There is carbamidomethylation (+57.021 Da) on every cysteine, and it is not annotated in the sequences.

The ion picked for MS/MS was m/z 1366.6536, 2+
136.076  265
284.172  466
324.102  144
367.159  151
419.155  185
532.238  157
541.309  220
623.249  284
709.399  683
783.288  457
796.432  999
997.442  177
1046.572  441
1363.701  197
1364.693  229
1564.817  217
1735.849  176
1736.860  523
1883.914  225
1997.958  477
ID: DAYCLLNFGDSITTDHISPAGSIHK
Chance of being right: 90%
Alternative assignments: nothing close
PTMs: only the fixed ones
Precursor mass error: +0.5 ppm
Bond coverage: 8 of 24
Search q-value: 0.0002
Neutral mass: 2731.293 Da
Explained peaks:
136.076  265 "Y immonium"
284.172  466 "y(2)"
324.102  144 "int(YC)"
367.159  151 "?"
419.155  185 "?"
532.238  157 "?"
541.309  220 "y(5)"
623.249  284 "b(5)"
709.399  683 "y(7)"
783.288  457 "?"
796.432  999 "y(8)"
997.442  177 "b(8)"
1046.572  441 "y(10)"
1363.701  197 "y(13)"
1364.693  229 "y(13) isotope"
1564.817  217 "?"
1735.849  176 "y(17)"
1736.860  523 "?"
1883.914  225 "?"
1997.958  477 "?"

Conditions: Material from Cajanus cajan was analysed. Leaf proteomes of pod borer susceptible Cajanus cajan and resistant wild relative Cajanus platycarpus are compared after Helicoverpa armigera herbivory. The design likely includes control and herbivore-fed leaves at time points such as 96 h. Sample details: material: leaf. Digested with trypsin. The peptides were measured on Q Exactive HF.